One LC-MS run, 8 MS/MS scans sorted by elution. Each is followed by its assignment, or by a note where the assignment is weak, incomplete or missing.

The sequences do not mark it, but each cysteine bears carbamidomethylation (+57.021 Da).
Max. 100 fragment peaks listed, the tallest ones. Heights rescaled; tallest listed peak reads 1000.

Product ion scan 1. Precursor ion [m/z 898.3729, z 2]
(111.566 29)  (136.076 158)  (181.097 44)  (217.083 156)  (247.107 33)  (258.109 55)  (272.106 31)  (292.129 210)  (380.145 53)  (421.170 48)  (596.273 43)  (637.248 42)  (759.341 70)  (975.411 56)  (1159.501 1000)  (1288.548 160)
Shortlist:
1. SEYQEPSSEYGSGYGR: 90%
Formula: C76H106N20O31 | Bonds covered: 7 of 15 | Taxon: Solanum lycopersicum | Observed mass: 1794.731 Da
Marked peaks: 136.076 is immonium Y, 217.083 is b2, 258.109 is int QE, 292.129 is int YQ, 380.145 is b3, 421.170 is int EYQ, 596.273 is y6, 637.248 is b5, 759.341 is y7, 975.411 is y9, 1159.501 is y11, 1288.548 is y12

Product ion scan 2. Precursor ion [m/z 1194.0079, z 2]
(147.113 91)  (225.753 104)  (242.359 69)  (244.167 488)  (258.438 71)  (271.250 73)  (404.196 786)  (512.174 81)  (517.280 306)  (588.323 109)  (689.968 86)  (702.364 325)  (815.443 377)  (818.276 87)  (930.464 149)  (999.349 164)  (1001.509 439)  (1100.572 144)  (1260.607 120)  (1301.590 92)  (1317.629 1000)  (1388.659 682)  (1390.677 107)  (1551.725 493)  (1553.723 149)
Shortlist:
1. SSGGSGDCQYAGCVADLNAICPK: 99%
Formula: C95H151N29O37S3 | Bonds covered: 14 of 22 | Taxon: Solanum lycopersicum | Observed mass: 2386.001 Da
Marked peaks: 147.113 is y1, 244.167 is y2, 404.196 is y3, 517.280 is y4, 588.323 is y5, 702.364 is y6, 815.443 is y7, 818.276 is b9-18, 930.464 is y8, 999.349 is b10, 1001.509 is y9, 1100.572 is y10, 1260.607 is y11, 1317.629 is y12, 1388.659 is y13, 1551.725 is y14

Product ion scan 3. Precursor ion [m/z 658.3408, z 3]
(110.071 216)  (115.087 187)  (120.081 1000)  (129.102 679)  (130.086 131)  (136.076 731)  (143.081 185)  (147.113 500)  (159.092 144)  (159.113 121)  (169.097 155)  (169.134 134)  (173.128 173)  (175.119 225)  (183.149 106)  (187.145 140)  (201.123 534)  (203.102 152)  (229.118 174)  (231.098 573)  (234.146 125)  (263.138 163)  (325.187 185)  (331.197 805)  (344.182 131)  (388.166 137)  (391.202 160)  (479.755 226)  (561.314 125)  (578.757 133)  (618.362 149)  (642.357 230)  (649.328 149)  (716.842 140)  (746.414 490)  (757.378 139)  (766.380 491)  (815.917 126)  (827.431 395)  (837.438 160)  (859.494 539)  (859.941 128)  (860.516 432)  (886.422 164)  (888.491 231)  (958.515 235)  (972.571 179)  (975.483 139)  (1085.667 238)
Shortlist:
1. AALSVVDEMVHAQYKPSK: 90%
Formula: C87H141N23O27S | Bonds covered: 8 of 17 | Taxon: Solanum lycopersicum | Observed mass: 1972.001 Da
Marked peaks: 110.071 is immonium H, 115.087 is a2, 129.102 is y1-18, 130.086 is y1-17, 136.076 is immonium Y, 143.081 is b2, 147.113 is y1, 234.146 is y2, 325.187 is b4-18, 331.197 is y3, 479.755 is y8^2+, 716.842 is y12^2+, 757.378 is y13-18^2+, 766.380 is y13^2+, 815.917 is y14^2+, 958.515 is y8
Likely interfering peptide: TELLLQTQLTR (2+), giving 175.119 is y1, 231.098 is b2, 344.182 is b3, 746.414 is y6, 859.494 is y7, 1085.667 is y9

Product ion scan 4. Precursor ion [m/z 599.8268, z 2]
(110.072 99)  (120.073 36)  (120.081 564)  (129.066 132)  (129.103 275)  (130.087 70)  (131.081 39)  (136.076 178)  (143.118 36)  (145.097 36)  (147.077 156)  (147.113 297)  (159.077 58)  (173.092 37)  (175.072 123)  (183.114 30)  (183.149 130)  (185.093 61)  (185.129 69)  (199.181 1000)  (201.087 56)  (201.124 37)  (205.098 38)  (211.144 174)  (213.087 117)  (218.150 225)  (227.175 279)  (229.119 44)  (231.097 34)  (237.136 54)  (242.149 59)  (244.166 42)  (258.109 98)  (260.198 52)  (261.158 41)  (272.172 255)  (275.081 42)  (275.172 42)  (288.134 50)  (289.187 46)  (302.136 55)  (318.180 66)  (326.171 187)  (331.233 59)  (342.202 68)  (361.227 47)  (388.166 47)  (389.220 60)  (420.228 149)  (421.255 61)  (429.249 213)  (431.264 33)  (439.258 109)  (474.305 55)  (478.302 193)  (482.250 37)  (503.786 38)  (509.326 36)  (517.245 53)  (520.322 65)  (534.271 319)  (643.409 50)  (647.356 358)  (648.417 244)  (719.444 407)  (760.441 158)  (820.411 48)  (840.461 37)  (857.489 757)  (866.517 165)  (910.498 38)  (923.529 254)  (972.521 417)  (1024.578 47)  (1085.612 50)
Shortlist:
1. SSTGFAGIFLAK: 99%
Formula: C56H87N13O16 | Bonds covered: 8 of 11 | Taxon: Solanum lycopersicum | Observed mass: 1197.639 Da
Marked peaks: 120.081 is immonium F, 129.103 is y1-18, 130.087 is y1-17, 147.077 is a2, 147.113 is y1, 175.072 is b2, 201.124 is y2-17, 218.150 is y2, 242.149 is int AGI, 258.109 is b3-18, 318.180 is int GIF, 331.233 is y3, 389.220 is int FAGI, 431.264 is int GIFL, 478.302 is y4, 503.786 is y10-18^2+, 719.444 is y7, 866.517 is y8, 923.529 is y9, 1024.578 is y10
Likely interfering peptide: LIDPLLNCLK (2+), giving 227.175 is b2, 260.198 is y2, 342.202 is b3, 420.228 is y3, 439.258 is b4, 534.271 is y4, 647.356 is y5, 760.441 is y6, 857.489 is y7, 972.521 is y8

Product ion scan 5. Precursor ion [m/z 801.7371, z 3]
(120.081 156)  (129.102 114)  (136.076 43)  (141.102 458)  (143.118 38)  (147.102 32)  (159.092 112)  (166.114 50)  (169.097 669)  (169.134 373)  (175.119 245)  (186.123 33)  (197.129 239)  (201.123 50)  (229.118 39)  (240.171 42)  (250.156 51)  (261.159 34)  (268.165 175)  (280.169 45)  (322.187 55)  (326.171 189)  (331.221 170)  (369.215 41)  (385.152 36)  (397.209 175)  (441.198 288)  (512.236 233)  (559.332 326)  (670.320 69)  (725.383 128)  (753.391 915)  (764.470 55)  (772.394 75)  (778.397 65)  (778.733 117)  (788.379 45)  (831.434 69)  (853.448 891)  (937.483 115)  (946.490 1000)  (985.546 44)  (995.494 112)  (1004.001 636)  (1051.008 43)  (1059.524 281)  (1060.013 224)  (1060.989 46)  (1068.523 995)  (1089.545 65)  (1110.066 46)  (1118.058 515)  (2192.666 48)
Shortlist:
1. APVEDWTVGGTALTSLMDVERR: 90%
Formula: C103H167N29O35S | Bonds covered: 9 of 21 | Taxon: Solanum lycopersicum | Observed mass: 2402.189 Da
Marked peaks: 141.102 is a2, 159.092 is immonium W, 166.114 is y2^2+, 169.097 is b2, 169.134 is int PV-28, 175.119 is y1, 197.129 is int PV, 201.123 is int TV, 229.118 is int VE, 240.171 is a3, 250.156 is b3-18, 268.165 is b3, 280.169 is y4^2+, 326.171 is int PVE, 331.221 is y2, 369.215 is a4, 397.209 is b4, 441.198 is int PVED, 512.236 is b5, 559.332 is y4, 753.391 is y14^2+, 788.379 is y6-17, 853.448 is y16^2+, 937.483 is y17-18^2+, 946.490 is y17^2+, 995.494 is y18-17^2+, 1004.001 is y18^2+, 1059.524 is y19-18^2+, 1060.013 is y19-17^2+, 1068.523 is y19^2+, 1089.545 is y9-17, 1118.058 is y20^2+

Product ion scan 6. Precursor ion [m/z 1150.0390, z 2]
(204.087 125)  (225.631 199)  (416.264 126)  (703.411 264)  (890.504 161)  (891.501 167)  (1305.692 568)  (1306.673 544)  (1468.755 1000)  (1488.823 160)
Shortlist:
1. AEEDGESIYGSIDMVSSIIQR: 60%
Observed mass: 2298.063 Da
Marked peaks: 416.264 is y3, 703.411 is y6, 1305.692 is y12, 1468.755 is y13

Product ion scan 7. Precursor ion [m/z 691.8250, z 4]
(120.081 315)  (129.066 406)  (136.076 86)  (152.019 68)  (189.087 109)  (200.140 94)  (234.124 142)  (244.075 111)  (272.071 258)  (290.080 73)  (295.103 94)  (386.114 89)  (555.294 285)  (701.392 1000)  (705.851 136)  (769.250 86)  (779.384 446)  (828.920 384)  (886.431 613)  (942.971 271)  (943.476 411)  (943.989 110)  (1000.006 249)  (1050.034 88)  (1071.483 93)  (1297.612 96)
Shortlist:
1. ECNFDTLLDVFWDRHDPTTLNR: 90%
Formula: C121H178N34O39S | Bonds covered: 9 of 21 | Taxon: Solanum lycopersicum | Observed mass: 2763.271 Da
Marked peaks: 120.081 is immonium F, 272.071 is b2-18, 290.080 is b2, 386.114 is b3-18, 555.294 is y9^2+, 701.392 is y6, 705.851 is y11^2+, 779.384 is y12^2+, 828.920 is y13^2+, 886.431 is y14^2+, 942.971 is y15^2+, 943.476 is y15^2+ 13C, 1050.034 is y17^2+

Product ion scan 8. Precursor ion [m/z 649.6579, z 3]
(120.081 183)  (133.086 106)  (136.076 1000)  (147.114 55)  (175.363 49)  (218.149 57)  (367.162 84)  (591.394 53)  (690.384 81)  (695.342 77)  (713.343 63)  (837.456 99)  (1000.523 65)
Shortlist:
1. QTVPDATYAYFMDLLAK: 90%
Formula: C90H135N19O27S | Bonds covered: 6 of 16 | Taxon: Solanum lycopersicum | Observed mass: 1945.952 Da
Marked peaks: 120.081 is immonium F, 136.076 is immonium Y, 147.114 is y1, 218.149 is y2, 690.384 is y6, 695.342 is b7-18, 713.343 is b7, 837.456 is y7, 1000.523 is y8

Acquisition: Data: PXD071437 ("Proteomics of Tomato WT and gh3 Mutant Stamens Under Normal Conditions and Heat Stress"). The sample material stems from Solanum lycopersicum. Recorded for this sample: strain: Micro-Tom; material: stamens from 10 mm floral buds. The digest was prepared with trypsin. MS/MS acquired on Q Exactive.